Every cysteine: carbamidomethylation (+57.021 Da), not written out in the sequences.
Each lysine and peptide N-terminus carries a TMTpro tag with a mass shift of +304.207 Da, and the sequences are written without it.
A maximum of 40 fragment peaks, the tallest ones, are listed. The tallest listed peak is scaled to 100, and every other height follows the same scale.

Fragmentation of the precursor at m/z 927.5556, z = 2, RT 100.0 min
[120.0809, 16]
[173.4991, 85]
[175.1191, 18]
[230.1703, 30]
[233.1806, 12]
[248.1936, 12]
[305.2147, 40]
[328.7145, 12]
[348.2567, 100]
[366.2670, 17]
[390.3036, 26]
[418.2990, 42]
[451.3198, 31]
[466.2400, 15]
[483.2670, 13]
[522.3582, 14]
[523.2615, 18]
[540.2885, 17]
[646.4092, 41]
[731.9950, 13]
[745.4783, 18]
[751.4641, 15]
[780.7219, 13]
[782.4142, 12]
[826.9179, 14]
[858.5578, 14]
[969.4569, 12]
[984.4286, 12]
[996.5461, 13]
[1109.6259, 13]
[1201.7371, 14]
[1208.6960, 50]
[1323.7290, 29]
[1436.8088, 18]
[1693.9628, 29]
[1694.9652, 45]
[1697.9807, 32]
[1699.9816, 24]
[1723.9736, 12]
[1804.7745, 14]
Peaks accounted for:
y1 +R 175.1191
y5 483.2670
y6 +G 540.2885
y8 +EL 782.4142
y10 +TL 996.5461
y11 +L 1109.6259
y12 +V 1208.6960
y13 +D 1323.7290
y14 +L 1436.8088
b1 +L 418.2990
b3 +LD 646.4092
b4 +V 745.4783
b5 +L 858.5578
b8 +TLE 1201.7371
y5-NH3 466.2400
y6-NH3 523.2615
a1 390.3036
tag ion 305.2147
Best candidate: LLDVLTLELGPGGPR 99%
Mods: only the fixed ones | Theoretical neutral mass: 1853.0947 Da | Share of listed intensity explained: 42% | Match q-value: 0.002 | From protein: Glutamate receptor ionotropic, NMDA 2C (Grin2c, Q00961) | Position in protein: 195-209 | Taxon: Rattus norvegicus

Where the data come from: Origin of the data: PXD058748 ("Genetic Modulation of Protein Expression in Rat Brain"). Biological source: Rattus norvegicus. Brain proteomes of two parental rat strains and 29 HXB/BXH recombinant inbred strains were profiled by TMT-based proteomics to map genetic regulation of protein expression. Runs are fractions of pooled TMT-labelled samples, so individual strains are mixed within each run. Conditions of this sample: material: whole brain. Digestion: trypsin. Fragment spectra were generated by HCD and measured on Orbitrap Fusion.